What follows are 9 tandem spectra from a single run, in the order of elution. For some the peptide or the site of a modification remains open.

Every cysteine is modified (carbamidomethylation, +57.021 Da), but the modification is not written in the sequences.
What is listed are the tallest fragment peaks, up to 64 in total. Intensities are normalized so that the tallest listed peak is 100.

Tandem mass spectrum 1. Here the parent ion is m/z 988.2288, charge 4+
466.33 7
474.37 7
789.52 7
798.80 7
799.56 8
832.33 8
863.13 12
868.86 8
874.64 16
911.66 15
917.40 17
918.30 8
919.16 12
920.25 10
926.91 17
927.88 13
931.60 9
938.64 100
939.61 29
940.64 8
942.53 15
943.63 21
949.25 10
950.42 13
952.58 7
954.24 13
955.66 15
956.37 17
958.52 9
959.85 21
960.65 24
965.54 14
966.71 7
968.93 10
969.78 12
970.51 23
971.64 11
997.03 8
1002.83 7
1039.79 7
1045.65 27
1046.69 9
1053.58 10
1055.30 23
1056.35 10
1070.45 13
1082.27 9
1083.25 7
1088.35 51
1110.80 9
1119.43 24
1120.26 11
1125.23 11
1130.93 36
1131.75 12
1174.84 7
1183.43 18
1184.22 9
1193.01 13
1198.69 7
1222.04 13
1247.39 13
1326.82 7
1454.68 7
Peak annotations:
y8	943.63
b9	958.52
y9-H2O	1053.58
b16-H2O++	919.16
Suggested sequence: GSTSNVQQRQQQQQQQQQQQQQQQQQQQPDLSK 0.60; alternatively another sequence or form 0.40
Measured neutral mass: 3948.886 Da

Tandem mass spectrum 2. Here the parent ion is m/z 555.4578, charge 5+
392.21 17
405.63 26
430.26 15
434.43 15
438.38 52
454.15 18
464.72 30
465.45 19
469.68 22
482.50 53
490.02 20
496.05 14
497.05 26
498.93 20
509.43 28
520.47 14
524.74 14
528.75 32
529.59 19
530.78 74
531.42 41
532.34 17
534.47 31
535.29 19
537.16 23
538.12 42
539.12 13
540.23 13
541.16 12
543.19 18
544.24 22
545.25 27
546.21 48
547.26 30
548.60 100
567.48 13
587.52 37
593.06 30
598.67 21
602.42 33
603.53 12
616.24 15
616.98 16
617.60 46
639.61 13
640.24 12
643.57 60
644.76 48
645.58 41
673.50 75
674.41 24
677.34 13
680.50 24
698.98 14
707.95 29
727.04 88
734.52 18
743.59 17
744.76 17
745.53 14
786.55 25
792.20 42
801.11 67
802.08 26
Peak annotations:
y12++	643.57
y13++	707.95
y14++	743.59
y15++	801.11
y15+++	534.47
b8++	482.50
b10++	587.52
b12++	680.50
b9++ or b14+++	530.78
Suggested sequence: RKFDDGEDPLDAETQQGGGSNPFHR 0.90
Intensity explained: 21%; Measured neutral mass: 2772.253 Da

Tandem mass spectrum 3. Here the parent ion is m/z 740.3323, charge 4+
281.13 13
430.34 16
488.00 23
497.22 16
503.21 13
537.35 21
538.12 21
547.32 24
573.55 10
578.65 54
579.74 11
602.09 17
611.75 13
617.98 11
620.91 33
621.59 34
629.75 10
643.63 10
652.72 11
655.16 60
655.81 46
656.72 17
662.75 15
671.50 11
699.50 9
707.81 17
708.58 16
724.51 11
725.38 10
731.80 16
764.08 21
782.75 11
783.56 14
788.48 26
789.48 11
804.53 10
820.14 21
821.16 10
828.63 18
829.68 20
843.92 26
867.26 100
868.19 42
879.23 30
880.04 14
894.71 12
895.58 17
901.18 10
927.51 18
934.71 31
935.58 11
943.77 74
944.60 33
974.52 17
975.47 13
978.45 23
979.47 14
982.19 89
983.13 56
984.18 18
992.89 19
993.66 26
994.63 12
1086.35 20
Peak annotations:
y11++	655.81
y12++	699.50
y13++	764.08
y14++	828.63
y15++	879.23
y16++	943.77
y17++	992.89
y18++	1086.35
b4	497.22
b6	788.48
b7	974.52
b7++	488.00
b8++	537.35
b6 isotope	789.48
b7 isotope	975.47
Suggested sequence: HVEMYQWVETEESNEYTEDGQVKK 0.90
Intensity explained: 25%; Measured neutral mass: 2957.300 Da

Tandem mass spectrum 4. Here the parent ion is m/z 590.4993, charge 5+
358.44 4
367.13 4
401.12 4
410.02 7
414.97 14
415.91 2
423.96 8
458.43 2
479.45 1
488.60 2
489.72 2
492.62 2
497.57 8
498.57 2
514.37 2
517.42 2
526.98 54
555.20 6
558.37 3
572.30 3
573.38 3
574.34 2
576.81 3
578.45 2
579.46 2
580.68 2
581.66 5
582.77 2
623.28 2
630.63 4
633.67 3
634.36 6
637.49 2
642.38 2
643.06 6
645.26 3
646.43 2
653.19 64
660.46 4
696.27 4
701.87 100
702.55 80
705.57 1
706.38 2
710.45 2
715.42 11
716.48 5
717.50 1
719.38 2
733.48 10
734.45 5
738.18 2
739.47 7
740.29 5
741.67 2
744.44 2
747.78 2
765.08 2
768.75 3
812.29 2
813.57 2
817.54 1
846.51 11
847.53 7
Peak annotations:
y5	558.37
y14++	813.57
b6	733.48
b7	846.51
b8++	497.57
b6-H2O	715.42
b7-H2O++	414.97
y18+++ or b12-H2O++	701.87
b6-H2O isotope	716.48
b6 isotope	734.45
b7 isotope	847.53
Suggested sequence: KFIQESIFGLCPHMTEDNKDLIQGK 0.99
Intensity explained: 34%; Measured neutral mass: 2947.460 Da

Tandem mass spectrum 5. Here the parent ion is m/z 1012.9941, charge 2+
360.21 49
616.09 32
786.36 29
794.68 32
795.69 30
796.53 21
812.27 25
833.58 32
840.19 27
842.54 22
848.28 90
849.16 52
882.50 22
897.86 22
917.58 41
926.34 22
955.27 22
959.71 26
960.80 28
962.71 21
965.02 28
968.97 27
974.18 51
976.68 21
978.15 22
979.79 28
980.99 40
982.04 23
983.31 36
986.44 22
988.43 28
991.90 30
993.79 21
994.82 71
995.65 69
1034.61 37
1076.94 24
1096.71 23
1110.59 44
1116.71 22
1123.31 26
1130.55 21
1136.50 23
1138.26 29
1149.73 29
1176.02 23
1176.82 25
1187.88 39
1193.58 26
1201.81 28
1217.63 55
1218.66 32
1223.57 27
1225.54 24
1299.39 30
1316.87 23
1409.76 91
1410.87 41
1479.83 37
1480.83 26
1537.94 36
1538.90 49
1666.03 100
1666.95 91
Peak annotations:
y3	360.21
y5	616.09
y10	1130.55
y11	1217.63
y12	1316.87
y13	1479.83
b13	1409.76
b14	1537.94
b15	1666.03
b15++	833.58
y11 isotope	1218.66
b13 isotope	1410.87
y13 isotope	1480.83
b15 isotope	1666.95
Suggested sequence: FLDGIYVSEKGTVQQPDE 0.99
Intensity explained: 30%; Measured neutral mass: 2023.974 Da

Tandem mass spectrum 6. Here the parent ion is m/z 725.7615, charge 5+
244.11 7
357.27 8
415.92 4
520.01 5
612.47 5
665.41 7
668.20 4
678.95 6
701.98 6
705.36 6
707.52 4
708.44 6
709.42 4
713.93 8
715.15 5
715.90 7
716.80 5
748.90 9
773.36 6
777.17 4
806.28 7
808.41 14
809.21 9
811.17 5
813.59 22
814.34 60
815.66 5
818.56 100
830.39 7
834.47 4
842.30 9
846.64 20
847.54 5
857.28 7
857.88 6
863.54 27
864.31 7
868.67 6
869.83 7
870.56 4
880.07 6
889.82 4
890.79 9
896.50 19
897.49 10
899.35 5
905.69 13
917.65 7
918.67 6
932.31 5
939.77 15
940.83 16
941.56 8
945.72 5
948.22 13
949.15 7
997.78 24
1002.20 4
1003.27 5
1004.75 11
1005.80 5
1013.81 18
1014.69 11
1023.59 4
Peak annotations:
y6	773.36
y21+++	814.34
y22+++	863.54
y23+++	896.50
b2	244.11
b3	357.27
b8	808.41
b18++	945.72
y7-H2O	870.56
b9 or y24+++	939.77
Suggested sequence: DQIPSPGLMVFPKPPTALDYTYSMSDPHTYKK 0.90
Intensity explained: 25%; Measured neutral mass: 3623.771 Da

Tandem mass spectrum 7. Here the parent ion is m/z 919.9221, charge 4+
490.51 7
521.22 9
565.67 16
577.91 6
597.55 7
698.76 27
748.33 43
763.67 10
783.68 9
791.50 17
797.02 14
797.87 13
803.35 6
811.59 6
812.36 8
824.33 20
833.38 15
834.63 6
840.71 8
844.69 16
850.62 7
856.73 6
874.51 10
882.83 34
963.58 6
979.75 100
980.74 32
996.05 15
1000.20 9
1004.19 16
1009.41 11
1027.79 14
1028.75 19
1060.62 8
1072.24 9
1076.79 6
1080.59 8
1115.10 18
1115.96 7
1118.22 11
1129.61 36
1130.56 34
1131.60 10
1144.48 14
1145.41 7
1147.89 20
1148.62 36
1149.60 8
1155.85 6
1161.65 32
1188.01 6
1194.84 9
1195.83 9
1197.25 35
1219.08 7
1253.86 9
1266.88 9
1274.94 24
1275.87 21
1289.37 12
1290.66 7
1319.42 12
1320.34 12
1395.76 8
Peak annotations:
y6	874.51
y9	1129.61
y10	1289.37
y13++	833.38
y16++	1000.20
y17++	1028.75
y21++	1290.66
y22++	1319.42
b8	856.73
b10++	521.22
b15++	811.59
b21++	1144.48
b22++	1194.84
b22+++	797.02
b23++	1274.94
b30+++	1115.10
y14++ or b24+++	882.83
Suggested sequence: RPYGVGLLIAGYDDMGPHVFQTCPSANYFDCR 0.90
Intensity explained: 26%; Measured neutral mass: 3675.659 Da

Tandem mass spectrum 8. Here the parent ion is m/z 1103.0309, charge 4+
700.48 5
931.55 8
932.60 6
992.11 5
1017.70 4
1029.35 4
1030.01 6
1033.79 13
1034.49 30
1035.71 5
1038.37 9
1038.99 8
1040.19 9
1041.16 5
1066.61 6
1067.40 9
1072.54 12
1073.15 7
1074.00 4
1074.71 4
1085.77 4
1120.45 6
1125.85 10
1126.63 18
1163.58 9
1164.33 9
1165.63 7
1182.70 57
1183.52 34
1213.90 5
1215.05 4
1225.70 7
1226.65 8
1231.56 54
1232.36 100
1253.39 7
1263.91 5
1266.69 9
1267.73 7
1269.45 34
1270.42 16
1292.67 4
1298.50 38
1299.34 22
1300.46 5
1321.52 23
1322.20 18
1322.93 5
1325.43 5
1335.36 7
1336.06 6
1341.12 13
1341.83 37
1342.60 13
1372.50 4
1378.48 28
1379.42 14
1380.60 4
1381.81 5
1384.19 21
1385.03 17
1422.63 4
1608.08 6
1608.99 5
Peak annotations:
y7	931.55
y9	1165.63
y10	1266.69
y26+++	1040.19
y27+++	1072.54
y28+++	1125.85
y29+++	1163.58
y30+++	1182.70
y31+++	1231.56
y34+++	1341.12
b11	1292.67
y7 isotope	932.60
y10 isotope	1267.73
Suggested sequence: FIQESIFGLCPHMTEDNKDLIQGKDLLTAYYDVDYEK 0.99
Intensity explained: 24%; Measured neutral mass: 4408.094 Da

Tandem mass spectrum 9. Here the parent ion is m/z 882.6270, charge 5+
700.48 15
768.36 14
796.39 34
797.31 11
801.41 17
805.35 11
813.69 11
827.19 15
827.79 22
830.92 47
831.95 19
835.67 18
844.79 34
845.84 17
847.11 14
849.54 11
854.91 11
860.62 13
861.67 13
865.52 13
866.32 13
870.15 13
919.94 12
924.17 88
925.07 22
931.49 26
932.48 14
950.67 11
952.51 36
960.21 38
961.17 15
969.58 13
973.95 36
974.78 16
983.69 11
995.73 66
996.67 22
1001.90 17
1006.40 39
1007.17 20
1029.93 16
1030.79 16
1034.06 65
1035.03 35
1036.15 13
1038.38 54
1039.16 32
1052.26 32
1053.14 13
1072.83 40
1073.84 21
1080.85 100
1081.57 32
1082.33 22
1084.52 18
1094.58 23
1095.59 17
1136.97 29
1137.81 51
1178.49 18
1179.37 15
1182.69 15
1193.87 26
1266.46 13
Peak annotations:
y6	768.36
y7	931.49
y8	1094.58
y10	1266.46
b7	865.52
y7 isotope	932.48
y8 isotope	1095.59
Suggested sequence: FIQESIFGLCPHMTEDNKDLIQGKDLLTAYYDVDYEK 0.90
Intensity explained: 8%; Measured neutral mass: 4408.099 Da

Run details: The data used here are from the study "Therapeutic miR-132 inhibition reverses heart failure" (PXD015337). The biological material was derived from Rattus norvegicus. Protein cleavage by trypsin. The instrument used was Orbitrap Fusion Lumos. Low-resolution MS/MS; allow 0.5 m/z on fragment masses.